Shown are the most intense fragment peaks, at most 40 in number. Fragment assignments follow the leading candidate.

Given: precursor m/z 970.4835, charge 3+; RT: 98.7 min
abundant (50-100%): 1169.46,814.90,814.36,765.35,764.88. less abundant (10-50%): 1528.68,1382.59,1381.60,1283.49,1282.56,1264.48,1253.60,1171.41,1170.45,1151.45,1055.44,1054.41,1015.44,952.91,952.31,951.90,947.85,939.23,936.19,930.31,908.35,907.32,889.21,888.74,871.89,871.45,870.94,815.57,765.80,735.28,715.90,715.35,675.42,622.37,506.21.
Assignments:
506.21,y4
735.28,y6 +TQ
907.32,y8 +DG
1054.41,y9 +F
1169.46,y10 +D
1282.56,y11 +L
1381.60,y12 +V
947.85,y17^2+
675.42,b4
1015.44,b8
622.37,b10^2+ +DI
715.35,b12^2+ +DA
1528.68,b13 +V
764.88,b13^2+
814.90,b14^2+ +V
871.45,b15^2+ +L
1253.60,b22^2+
1151.45,y10-H2O
1264.48,y11-H2O
908.35,y8 M+1
1170.45,y10 M+1
1283.49,y11 M+1
Best candidate: (tmtpro)-ADALPTAADIDAVVLDFDGTQTDDR (prob. 90%)
Molecular formula: C118[13C]7H198N30[15N]2O47
Calculated monoisotopic mass: 2908.4263 Da
Precursor mass error: +0.8 ppm
Organism: Streptomyces formicae
Neutral mass: 2908.429 Da

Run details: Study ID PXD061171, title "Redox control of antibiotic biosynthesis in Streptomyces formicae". Sample origin: Streptomyces formicae. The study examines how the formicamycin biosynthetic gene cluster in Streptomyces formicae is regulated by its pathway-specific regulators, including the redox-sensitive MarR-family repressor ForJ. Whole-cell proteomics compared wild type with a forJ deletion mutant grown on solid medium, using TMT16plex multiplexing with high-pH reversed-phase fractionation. The sample: material: whole-cell biomass; medium: SFM agar; time: 5 days growth. Peptides were generated by digestion with trypsin. Acquired on Orbitrap Eclipse with CID. Fragment m/z values are accurate only to about 0.5.